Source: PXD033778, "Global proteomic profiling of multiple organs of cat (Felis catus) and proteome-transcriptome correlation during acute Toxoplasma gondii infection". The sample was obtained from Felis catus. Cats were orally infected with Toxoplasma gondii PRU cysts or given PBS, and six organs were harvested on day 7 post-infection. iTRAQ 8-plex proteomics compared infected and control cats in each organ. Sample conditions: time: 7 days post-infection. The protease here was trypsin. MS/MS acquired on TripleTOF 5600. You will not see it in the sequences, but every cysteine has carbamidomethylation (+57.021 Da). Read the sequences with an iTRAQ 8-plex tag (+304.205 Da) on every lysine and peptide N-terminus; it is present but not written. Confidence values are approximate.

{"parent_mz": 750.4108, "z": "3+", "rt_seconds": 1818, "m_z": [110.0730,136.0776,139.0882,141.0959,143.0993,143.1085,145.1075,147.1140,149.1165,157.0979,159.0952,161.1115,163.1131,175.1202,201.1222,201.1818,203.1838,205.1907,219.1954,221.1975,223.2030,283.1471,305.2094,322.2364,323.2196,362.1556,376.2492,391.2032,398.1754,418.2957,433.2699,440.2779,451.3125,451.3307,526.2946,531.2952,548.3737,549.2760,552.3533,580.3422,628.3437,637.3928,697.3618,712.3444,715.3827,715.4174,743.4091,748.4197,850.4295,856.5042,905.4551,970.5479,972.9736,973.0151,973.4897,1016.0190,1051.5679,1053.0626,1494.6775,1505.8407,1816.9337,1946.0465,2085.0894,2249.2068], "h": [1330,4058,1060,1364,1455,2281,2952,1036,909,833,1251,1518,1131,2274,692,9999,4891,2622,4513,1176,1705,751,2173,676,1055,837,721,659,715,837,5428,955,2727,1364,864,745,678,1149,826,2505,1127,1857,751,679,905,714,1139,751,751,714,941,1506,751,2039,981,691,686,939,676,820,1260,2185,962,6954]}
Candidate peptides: {"QFYINVEREEWK": 0.99}
Calculated monoisotopic mass: 2248.2102 Da; Explained intensity: 32%; Cleavages seen: 8 of 11; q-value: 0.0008; Neutral mass: 2248.211 Da; Order not shown by the fragments: V6-E7, R8-E10
Matched peaks:
451.3125 → y1
637.3928 → y2
1051.5679 → y5
526.2946 → y5^2+
697.3618 → y8^2+
1816.9337 → y11
433.2699 → b1
580.3422 → b2
743.4091 → b3
970.5479 → b5
748.4197 → y3-18
552.3533 → a2
715.4174 → a3
2249.2068 → parent
136.0776 → immonium Y
305.2094 → intact tag